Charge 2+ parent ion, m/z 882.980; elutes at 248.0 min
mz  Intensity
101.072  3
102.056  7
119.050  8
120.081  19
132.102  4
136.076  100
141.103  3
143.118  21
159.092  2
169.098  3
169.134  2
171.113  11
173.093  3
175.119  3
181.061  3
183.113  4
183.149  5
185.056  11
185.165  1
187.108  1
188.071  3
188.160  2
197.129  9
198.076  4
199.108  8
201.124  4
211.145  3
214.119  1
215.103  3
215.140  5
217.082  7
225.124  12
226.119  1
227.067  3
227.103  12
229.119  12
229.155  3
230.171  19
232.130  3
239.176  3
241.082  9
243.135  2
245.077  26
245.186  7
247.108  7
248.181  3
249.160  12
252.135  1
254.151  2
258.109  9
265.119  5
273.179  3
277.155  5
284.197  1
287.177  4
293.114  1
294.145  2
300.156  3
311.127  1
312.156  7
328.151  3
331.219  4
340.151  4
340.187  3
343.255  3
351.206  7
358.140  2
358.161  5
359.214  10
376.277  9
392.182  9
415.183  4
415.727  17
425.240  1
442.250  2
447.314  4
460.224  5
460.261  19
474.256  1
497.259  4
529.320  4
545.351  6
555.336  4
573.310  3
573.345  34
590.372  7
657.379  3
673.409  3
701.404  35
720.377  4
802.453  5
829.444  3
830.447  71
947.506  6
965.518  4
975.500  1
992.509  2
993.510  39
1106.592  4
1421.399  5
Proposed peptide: [+229.1629]-ETLQEYIDELGLL - firm, 99%
PTMs: a TMT 6/10/11-plex tag on the N-terminus | Intensity explained: 69% | Bonds covered: 9 of 12 | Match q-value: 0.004 | Neutral mass: 1763.945 Da | Order not fixed by the main ion series: D8-G11
Annotation: imm Q (101.072); imm E (102.056); y1 (132.102); imm Y (136.076); int. LG-CO (143.118); int. LG (171.113); int. TL-H2O (197.129); int. ID-CO (201.124); int. TL (215.140); int. DE-CO (217.082); int. EL-H2O (225.124); int. DE-H2O (227.067); int. ID (229.119); cleaved tag (230.171); int. EL (243.135); int. DE (245.077); y2 (245.186); int. YI-CO (249.160); int. QE (258.109); int. EY-CO (265.119); int. YI (277.155); y3-H2O (284.197); int. EY (293.114); int. ELG (300.156); a1 (331.219); int. IDE-H2O (340.151); int. IDE (358.161); b1 (359.214); int. YID (392.182); int. DELG (415.183); b2-H2O (442.250); b2 (460.261); a3 (545.351); b3-H2O (555.336); b3 (573.345); a4 (673.409); b4 (701.404); a5 (802.453); b5 (830.447); a6 (965.518); b6-H2O (975.500); b6 (993.510); b7 (1106.592)

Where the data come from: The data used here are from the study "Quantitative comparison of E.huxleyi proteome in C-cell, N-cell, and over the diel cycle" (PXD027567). The origin of the sample is Emiliania huxleyi. Quantitative TMT proteomics of whole-cell Emiliania huxleyi proteome over a 24 hour light/dark cycle, and comparing calcifying C-cells with non-calcifying N-cells. The design samples time points across the diel cycle. Proteins were cut into peptides with trypsin. Data were collected with HCD fragmentation on Q Exactive HF.